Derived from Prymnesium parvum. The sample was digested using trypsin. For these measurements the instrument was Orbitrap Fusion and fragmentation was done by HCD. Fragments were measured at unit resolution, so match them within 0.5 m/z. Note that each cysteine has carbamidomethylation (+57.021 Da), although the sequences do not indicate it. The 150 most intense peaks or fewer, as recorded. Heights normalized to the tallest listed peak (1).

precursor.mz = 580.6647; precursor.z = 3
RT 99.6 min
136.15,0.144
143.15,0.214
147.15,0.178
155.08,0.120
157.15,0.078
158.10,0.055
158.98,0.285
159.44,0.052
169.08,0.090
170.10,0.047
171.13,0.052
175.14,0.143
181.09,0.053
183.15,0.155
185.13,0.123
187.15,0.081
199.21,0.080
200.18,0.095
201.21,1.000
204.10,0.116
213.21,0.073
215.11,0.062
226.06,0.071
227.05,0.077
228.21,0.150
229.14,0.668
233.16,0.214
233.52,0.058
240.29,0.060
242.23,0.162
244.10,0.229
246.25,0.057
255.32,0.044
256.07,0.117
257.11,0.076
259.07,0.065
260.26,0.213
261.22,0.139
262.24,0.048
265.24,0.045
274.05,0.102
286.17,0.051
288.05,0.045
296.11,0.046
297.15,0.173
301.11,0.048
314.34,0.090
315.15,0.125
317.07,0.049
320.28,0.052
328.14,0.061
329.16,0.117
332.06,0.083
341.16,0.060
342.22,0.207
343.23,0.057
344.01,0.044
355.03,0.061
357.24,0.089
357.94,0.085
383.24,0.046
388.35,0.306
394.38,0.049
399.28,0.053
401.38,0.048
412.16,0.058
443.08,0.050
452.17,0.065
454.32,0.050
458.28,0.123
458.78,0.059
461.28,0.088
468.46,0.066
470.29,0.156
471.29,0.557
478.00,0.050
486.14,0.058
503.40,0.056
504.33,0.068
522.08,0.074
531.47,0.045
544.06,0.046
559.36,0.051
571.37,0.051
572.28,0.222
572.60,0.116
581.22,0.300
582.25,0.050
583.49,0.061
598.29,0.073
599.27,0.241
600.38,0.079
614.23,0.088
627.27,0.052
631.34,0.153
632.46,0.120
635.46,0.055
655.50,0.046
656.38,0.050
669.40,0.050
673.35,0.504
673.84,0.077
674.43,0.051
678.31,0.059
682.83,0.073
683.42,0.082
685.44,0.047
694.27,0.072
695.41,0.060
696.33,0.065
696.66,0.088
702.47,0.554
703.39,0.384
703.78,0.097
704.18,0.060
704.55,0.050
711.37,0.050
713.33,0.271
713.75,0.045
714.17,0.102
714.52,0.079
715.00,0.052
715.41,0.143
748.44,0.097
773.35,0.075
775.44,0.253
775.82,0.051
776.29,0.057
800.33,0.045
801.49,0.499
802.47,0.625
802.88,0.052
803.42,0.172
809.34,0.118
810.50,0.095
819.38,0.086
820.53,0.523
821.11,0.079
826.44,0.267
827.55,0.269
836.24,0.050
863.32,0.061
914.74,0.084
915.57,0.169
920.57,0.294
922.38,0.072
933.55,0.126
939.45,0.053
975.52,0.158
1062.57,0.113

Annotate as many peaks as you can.
- y1, 147.15
- a2, 201.21
- b2, 229.14
- y2-H2O, 242.23
- y2, 260.26
- a3, 329.16
- b3 or b6++, 357.24
- y4, 388.35
- b4 or b8++, 470.29
- y5, 503.40
- b5, 599.27
- b5 isotope, 600.38
- y6, 631.34
- y7, 702.47
- b6, 713.33
- y8, 801.49
- b7, 826.44
- y9, 914.74

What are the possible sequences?
DLKLENILVAQDGALK
Reliability: confident
Next best: n/a